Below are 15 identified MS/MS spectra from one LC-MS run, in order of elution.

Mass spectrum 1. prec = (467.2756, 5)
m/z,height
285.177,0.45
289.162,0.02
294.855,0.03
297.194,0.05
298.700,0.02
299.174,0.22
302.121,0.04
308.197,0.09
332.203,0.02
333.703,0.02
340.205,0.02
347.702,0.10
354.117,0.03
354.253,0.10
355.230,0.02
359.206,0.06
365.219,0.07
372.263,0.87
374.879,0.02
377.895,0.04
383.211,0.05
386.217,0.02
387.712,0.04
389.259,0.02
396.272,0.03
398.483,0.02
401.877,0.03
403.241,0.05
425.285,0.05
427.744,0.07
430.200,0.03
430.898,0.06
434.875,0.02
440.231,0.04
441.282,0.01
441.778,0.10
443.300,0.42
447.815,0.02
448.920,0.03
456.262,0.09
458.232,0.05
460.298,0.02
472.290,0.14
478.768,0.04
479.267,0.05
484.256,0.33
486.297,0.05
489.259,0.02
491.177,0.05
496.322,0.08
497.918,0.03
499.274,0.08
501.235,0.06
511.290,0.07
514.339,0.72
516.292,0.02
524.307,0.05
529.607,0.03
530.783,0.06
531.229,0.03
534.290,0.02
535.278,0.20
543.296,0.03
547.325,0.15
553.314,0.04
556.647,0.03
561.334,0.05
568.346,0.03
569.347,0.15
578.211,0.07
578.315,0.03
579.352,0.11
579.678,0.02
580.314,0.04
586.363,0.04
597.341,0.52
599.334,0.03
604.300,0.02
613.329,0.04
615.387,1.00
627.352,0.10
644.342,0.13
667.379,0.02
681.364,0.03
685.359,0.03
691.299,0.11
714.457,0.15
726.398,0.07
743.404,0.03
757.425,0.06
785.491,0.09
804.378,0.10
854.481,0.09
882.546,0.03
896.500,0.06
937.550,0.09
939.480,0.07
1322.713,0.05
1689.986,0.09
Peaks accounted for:
372.26 → y3
443.30 → y4
514.34 → y5
615.39 → y6
308.20 → y6(2+)
714.46 → y7
785.49 → y8
882.55 → y9
441.78 → y9(2+)
294.86 → y9(3+)
579.35 → y16(3+)
383.21 → b3
484.26 → b4
597.34 → b5
299.17 → b5(2+)
347.70 → b6(2+)
1322.71 → b11
354.25 → y3-H2O
580.31 → b5-NH3
524.31 → b9-NH3(2+)
456.26 → a4
569.35 → a5
297.19 → int(KPA)
511.29 → int(PAVTAA)
543.30 → int(REEK)
Likeliest peptide: PERTIPITREEKPAVTAAPKK
Conf.: high
Formula: C103H178N30O31
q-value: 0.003

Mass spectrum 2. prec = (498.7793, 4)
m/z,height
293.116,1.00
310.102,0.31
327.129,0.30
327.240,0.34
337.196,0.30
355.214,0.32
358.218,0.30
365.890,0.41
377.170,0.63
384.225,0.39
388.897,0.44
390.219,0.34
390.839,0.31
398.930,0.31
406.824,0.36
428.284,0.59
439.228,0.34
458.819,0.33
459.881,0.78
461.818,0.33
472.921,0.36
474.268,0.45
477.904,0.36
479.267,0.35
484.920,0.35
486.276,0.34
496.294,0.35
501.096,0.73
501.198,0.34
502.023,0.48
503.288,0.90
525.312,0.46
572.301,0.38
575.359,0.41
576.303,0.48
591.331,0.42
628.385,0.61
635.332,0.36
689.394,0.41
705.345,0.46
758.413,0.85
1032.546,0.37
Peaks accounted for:
377.17 → y3
576.30 → y5
705.35 → y6
1032.55 → y9
327.24 → b3
428.28 → b4
575.36 → b5
689.39 → b6
758.41 → b7-H2O
384.23 → int(ALAQ)
Likeliest peptide: VKVTFNSALAQKEAKKDD
Conf.: fairly high
Formula: C87H146N24O29
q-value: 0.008

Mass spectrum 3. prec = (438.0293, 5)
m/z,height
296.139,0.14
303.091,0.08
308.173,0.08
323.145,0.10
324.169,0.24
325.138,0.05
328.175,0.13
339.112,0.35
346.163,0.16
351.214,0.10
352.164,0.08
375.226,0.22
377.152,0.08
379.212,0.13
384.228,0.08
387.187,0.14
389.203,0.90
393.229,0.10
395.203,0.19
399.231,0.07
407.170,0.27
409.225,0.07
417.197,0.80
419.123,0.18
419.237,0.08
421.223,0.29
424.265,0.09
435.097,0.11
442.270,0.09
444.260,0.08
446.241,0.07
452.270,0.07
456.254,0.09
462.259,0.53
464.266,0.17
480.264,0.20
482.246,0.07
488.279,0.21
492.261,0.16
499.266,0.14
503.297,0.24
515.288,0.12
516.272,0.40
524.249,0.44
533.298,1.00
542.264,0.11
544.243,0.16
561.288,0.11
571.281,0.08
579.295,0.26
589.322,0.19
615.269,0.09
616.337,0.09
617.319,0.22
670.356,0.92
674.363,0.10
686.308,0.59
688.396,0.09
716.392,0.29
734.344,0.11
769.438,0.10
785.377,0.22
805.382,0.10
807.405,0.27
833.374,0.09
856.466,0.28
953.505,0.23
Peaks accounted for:
375.23 → y3
462.26 → y4
533.30 → y5
670.36 → y6
856.47 → y8
953.51 → y9
442.27 → b5
716.39 → b7
515.29 → y5-H2O
516.27 → y5-NH3
424.27 → b5-H2O
688.40 → a7
296.14 → int(HAS)
308.17 → int(VHA)
324.17 → int(SVH)
346.16 → int(AHH)
379.21 → int(VAAH)
407.17 → int(HPGD)
409.23 → int(HASL)
421.22 → int(PSVH)
492.26 → int(PSVHA)
579.30 → int(PSVHAS)
Likeliest peptide: VTVAAHHPGDFTPSVHASLDK
Conf.: fairly high
Formula: C97H148N28O30
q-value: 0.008

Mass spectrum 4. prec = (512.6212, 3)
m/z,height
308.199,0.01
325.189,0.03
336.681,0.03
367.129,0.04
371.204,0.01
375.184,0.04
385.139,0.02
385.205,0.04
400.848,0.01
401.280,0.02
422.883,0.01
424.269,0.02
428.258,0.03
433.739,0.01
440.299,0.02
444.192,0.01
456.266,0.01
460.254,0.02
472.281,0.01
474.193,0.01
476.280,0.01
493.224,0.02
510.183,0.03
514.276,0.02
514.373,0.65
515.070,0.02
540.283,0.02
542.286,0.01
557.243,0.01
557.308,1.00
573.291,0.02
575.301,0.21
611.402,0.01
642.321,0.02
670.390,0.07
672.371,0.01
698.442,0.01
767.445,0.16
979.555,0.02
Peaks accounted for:
460.25 → y4
557.31 → y5
670.39 → y6
767.45 → y7
428.26 → b4
575.30 → b5
336.68 → b6(2+)
385.21 → b7(2+)
433.74 → b8(2+)
979.56 → b9
371.20 → y3-H2O
540.28 → y5-NH3
472.28 → y9-H2O(2+)
308.20 → int(PPL)
375.18 → int(ARM[Oxidation])
424.27 → int(PARV)
Likeliest peptide: SLARM[Oxidation]PPPLPARVD
Conf.: high
Formula: C67H114N20O19S
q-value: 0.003

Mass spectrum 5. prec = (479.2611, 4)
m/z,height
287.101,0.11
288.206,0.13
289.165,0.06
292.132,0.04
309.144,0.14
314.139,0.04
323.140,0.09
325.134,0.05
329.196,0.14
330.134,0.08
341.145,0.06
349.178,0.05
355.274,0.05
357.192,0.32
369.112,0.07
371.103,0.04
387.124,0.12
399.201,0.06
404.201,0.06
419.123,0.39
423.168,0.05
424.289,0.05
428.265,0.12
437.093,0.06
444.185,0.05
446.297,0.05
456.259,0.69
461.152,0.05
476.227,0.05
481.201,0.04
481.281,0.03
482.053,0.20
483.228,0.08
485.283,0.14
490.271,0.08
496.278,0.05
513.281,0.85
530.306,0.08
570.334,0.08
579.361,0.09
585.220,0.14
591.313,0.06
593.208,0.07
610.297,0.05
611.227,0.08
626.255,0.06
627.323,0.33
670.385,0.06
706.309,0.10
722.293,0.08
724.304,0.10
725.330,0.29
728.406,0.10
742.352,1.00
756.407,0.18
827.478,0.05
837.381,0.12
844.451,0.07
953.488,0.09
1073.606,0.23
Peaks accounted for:
446.30 → y4
1073.61 → y10
357.19 → b3
456.26 → b4
513.28 → b5
627.32 → b6
742.35 → b7
610.30 → b6-NH3
725.33 → b7-NH3
329.20 → a3
428.27 → a4
485.28 → a5
287.10 → int(GND)
330.13 → int(DVD)
Likeliest peptide: AREVGNDVDAGERVKSVL
Conf.: fairly high
Formula: C79H136N26O29
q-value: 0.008

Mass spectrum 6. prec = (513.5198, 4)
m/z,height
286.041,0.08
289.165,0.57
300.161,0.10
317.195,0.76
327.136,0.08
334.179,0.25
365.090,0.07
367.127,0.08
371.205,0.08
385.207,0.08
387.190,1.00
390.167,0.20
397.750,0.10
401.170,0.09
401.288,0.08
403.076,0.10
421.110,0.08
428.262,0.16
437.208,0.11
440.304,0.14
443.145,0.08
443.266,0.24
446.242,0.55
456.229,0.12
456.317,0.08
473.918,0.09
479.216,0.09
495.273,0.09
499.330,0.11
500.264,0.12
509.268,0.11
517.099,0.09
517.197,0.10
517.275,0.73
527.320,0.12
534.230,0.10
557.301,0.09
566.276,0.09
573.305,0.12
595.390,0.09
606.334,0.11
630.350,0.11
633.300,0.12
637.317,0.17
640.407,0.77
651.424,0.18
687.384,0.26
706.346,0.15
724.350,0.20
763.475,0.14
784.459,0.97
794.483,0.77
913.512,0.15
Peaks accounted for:
317.20 → y3
446.24 → y4
517.28 → y5
630.35 → y6
687.38 → y7
573.31 → y15(3+)
606.33 → y16(3+)
334.18 → b3
633.30 → b10(2+)
300.16 → y3-NH3
385.21 → y8-NH3(2+)
509.27 → precursor-NH3(4+)
Likeliest peptide: YAVFDRDQNRVGLAEAAR
Conf.: fairly high
Formula: C88H139N29O28
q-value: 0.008

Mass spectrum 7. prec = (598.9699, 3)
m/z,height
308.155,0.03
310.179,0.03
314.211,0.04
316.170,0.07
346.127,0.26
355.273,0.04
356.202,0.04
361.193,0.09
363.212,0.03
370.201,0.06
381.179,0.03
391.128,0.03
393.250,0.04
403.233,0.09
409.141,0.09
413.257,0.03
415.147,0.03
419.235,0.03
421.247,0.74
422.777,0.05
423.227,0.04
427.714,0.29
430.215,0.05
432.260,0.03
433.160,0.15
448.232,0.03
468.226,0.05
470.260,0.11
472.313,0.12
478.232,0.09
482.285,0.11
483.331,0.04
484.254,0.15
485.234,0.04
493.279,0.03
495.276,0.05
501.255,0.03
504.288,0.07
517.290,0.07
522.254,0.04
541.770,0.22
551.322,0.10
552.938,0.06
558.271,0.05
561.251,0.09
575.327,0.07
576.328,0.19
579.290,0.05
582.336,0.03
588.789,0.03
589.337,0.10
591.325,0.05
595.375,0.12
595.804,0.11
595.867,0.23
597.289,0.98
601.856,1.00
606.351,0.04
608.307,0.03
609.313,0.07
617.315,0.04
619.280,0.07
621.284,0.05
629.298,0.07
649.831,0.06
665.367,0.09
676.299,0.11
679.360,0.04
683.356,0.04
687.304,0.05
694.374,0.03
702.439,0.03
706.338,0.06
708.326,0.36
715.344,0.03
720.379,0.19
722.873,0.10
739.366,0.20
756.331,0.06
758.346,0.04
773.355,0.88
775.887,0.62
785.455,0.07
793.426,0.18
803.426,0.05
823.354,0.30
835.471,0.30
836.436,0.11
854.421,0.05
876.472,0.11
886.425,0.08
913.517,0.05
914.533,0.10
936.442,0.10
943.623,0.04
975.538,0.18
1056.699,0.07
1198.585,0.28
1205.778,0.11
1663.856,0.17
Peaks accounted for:
423.23 → y4
551.32 → y5
665.37 → y6
793.43 → y7
775.89 → y14(2+)
1663.86 → y15
316.17 → b3
430.22 → b4
501.26 → b5
Likeliest peptide: MLANARTDEQNKGLSF
Conf.: fairly high
Formula: C75H123N23O26S
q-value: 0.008

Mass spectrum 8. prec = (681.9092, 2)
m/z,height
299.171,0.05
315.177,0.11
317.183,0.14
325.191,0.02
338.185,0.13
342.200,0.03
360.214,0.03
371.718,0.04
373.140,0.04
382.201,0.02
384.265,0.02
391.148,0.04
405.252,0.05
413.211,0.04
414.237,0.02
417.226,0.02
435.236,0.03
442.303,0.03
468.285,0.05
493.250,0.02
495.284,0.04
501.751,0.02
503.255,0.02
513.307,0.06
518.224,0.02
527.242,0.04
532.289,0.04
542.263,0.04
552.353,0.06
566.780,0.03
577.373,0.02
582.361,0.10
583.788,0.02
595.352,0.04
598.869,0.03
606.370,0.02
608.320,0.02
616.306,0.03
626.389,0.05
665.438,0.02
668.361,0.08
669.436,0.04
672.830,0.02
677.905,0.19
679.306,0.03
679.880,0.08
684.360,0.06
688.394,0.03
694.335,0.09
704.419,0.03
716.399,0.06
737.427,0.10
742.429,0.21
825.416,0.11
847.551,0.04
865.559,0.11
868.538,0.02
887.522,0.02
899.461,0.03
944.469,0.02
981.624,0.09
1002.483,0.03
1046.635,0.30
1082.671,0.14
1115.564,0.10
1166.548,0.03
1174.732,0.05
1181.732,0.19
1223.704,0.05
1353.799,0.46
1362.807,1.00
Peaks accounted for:
382.20 → y3
495.28 → y4
737.43 → y6
1046.64 → y9
1174.73 → y10
317.18 → b3
414.24 → b4
513.31 → b5
626.39 → b6
868.54 → b8
981.62 → b9
1082.67 → b10
1181.73 → b11
360.21 → y6-H2O(2+)
299.17 → b3-H2O
582.36 → b11-H2O(2+)
1362.81 → precursor
552.35 → int(PVLNK)
665.44 → int(PVLNKL)
Likeliest peptide: STKPVLNKLTVY
Conf.: high
Formula: C63H107N15O18
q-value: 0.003

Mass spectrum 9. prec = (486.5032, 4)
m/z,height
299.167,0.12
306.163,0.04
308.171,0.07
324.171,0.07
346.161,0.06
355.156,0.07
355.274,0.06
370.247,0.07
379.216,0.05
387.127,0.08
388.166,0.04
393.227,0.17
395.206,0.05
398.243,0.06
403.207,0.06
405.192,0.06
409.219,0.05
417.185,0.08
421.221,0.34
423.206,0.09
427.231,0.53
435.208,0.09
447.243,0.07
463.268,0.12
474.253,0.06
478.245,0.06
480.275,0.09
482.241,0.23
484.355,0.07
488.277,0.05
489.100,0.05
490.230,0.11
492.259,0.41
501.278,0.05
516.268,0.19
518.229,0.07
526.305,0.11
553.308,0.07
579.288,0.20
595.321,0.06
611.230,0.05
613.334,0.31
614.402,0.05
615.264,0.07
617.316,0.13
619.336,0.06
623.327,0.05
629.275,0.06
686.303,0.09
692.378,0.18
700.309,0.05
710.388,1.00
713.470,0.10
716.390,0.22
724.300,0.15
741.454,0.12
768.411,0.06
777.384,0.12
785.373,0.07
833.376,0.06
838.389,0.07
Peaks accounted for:
427.23 → y4
526.31 → y5
613.33 → y6
710.39 → y7
716.39 → b7
617.32 → b12(2+)
409.22 → y4-H2O
595.32 → y6-H2O
692.38 → y7-H2O
482.24 → precursor-NH3(4+)
324.17 → int(SVH)
395.21 → int(SVHA)
421.22 → int(PSVH)
492.26 → int(PSVHA)
518.23 → int(PGDFT)
Likeliest peptide: VTVAAHHPGDFTPSVHASL
Conf.: fairly high
Formula: C87H131N25O26
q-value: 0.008

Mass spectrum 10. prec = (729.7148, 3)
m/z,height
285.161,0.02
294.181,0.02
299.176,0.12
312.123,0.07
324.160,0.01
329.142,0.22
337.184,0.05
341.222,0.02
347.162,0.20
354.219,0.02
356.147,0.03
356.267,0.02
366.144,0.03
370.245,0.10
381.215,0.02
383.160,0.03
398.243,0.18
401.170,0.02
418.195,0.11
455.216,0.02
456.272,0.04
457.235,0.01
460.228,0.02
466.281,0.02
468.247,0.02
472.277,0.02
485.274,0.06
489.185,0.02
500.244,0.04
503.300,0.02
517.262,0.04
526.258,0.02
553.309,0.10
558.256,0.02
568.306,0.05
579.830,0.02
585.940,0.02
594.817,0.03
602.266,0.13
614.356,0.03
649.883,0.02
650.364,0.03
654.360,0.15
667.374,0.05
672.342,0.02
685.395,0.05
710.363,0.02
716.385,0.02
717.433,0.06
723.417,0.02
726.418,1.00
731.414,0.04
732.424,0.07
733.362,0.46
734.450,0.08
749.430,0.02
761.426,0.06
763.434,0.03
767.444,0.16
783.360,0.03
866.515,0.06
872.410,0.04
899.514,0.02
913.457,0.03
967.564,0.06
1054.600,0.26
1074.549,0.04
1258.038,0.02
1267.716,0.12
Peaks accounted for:
347.16 → y3
418.20 → y4
517.26 → y5
872.41 → y8
356.27 → b3
614.36 → b5
761.43 → b6
381.22 → b6(2+)
1074.55 → b9
329.14 → y3-H2O
401.17 → y4-NH3
500.24 → y5-NH3
Likeliest peptide: VKKEEFPTDLKPEEVAQEA
Conf.: fairly high
Formula: C97H155N23O34
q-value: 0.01

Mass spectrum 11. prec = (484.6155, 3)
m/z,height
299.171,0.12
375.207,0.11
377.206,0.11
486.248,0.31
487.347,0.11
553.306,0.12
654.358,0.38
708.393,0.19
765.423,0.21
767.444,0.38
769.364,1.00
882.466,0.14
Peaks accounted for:
553.31 → y4
654.36 → y5
767.44 → y6
299.17 → b3
Likeliest peptide: LANVSTVLTSKYR
Conf.: fairly high
Formula: C64H110N18O20
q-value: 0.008

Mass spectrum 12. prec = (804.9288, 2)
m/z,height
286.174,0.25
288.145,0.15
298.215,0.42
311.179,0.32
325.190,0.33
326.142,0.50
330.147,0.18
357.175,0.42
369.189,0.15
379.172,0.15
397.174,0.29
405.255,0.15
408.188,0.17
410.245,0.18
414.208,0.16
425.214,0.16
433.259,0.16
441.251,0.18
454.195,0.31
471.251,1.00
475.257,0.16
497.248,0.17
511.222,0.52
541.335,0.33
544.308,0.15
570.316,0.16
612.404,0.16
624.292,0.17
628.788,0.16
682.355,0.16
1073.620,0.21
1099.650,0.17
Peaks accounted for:
397.17 → y4
454.20 → y5
511.22 → y6
624.29 → y7
286.17 → b3
Likeliest peptide: ATLFGPKGVNIGGAGSY
Conf.: fairly high
Formula: C73H113N19O22
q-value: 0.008

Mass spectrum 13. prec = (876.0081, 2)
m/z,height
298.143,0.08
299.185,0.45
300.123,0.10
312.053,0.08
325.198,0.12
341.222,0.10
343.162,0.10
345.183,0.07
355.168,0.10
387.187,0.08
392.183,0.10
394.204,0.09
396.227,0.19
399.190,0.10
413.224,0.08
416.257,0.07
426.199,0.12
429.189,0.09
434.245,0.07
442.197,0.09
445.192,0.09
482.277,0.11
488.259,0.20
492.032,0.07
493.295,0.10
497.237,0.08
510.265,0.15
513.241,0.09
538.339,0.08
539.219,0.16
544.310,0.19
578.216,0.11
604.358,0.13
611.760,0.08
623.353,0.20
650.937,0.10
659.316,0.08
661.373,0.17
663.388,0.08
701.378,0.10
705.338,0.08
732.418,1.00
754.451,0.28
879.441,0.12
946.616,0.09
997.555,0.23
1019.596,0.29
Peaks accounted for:
416.26 → y4
544.31 → y6
754.45 → y8
1019.60 → y11
299.19 → b3
493.30 → b5
661.37 → b7
732.42 → b8
997.56 → b11
604.36 → b13(2+)
341.22 → y3-H2O
396.23 → int(PLGAG)
434.25 → int(PPPAA)
Likeliest peptide: RAAPPPAAPPAPLGAGNLL
Conf.: fairly high
Formula: C80H131N23O21
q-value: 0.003

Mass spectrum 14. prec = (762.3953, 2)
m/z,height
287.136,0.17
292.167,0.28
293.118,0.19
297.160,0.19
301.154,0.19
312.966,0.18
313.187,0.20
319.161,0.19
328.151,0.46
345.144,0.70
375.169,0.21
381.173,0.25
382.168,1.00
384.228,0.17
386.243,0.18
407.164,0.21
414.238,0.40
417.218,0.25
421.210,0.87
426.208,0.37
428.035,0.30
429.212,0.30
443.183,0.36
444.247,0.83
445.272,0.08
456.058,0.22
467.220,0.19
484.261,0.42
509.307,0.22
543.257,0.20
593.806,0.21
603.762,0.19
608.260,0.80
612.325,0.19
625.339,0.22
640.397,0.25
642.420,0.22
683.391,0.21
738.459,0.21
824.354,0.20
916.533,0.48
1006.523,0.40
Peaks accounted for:
382.17 → y3
608.26 → y5
313.19 → b4
414.24 → b5
916.53 → b9
509.31 → b6-H2O
386.24 → a5
328.15 → int(PET)
443.18 → int(PETD)
Likeliest peptide: AIAGTLKFNPETDF
Conf.: fairly high
Formula: C70H106N16O22
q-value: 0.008

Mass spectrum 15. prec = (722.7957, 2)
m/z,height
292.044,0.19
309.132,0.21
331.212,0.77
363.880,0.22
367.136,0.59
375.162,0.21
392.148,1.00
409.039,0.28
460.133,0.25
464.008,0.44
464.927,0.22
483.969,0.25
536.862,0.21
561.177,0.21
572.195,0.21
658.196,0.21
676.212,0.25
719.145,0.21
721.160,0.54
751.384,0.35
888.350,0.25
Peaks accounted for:
561.18 → b5
676.21 → b6
888.35 → b8
392.15 → y3-H2O
658.20 → b6-H2O
460.13 → int(NDDD)
Likeliest peptide: DTNDDDIVFEDF
Conf.: fairly high
Formula: C62H85N13O27
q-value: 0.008

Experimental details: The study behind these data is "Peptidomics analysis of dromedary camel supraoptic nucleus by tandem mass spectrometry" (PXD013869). Biological source: Camelus dromedarius. Seasonal peptidomics of the dromedary camel supraoptic nucleus, part of a study linking hypothalamo-neurohypophyseal system adaptation to summer dehydration. Tissue extracts from summer (n=3) and winter (n=4) animals were pooled by season, fractionated by HPLC, and peptide-containing fractions were characterized by LC-MS/MS for qualitative comparison. Sample details: run type: fraction series; material: supraoptic nucleus; setting: winter; extract: aqueous 2,5-dihydroxybenzoic acid extract, C18 HPLC fraction. Measurement was carried out with no protease digestion. What were the spectra measured on? impact HD.